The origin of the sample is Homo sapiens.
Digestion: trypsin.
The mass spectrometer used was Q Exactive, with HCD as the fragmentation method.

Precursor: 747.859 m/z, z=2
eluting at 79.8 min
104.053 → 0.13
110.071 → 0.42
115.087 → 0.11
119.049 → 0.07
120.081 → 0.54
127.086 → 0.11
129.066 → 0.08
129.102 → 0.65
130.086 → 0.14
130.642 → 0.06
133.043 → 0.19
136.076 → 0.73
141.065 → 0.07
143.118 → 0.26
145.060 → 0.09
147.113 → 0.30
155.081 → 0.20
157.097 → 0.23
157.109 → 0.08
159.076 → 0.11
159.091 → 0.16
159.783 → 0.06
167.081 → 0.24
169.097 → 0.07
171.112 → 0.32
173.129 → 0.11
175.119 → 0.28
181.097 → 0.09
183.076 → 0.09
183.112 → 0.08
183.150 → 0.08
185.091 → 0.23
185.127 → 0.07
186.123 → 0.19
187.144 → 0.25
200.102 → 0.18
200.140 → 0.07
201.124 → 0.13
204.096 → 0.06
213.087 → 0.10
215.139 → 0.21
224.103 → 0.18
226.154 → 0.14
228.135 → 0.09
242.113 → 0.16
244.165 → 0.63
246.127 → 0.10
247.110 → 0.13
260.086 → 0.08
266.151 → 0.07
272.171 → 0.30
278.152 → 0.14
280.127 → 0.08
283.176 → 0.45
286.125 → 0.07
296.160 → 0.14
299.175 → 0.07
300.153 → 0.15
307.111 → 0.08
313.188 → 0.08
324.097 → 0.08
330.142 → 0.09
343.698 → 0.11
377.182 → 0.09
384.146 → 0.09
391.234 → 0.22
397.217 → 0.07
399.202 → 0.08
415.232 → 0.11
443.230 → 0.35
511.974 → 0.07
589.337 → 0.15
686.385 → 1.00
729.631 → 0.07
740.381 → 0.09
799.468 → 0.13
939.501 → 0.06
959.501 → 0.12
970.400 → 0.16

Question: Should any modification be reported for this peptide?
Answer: Yes, carbamidomethylation on C6.

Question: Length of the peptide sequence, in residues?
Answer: The peptide is 13 residues long.

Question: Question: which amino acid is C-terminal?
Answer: Lysine, K.

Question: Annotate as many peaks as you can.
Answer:
147.113: y1
244.165: y2
391.234: y3
589.337: y5
686.385: y6
343.698: y6^2+
799.468: y7
959.501: y8
286.125: b3
129.102: y1-H2O
130.086: y1-NH3
226.154: y2-H2O
224.103: int. GPS-H2O
242.113: int. GPS
278.152: int. PPT-H2O
296.160: int. PPT
443.230: int. PPTF
104.053: imm. M
120.081: imm. F
133.043: imm. C(cam)
136.076: imm. Y

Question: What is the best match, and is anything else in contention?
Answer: MGPSYC[Carbamidomethyl]LPPTFPK
Estimated probability: 99%

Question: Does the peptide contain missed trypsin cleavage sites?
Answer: None.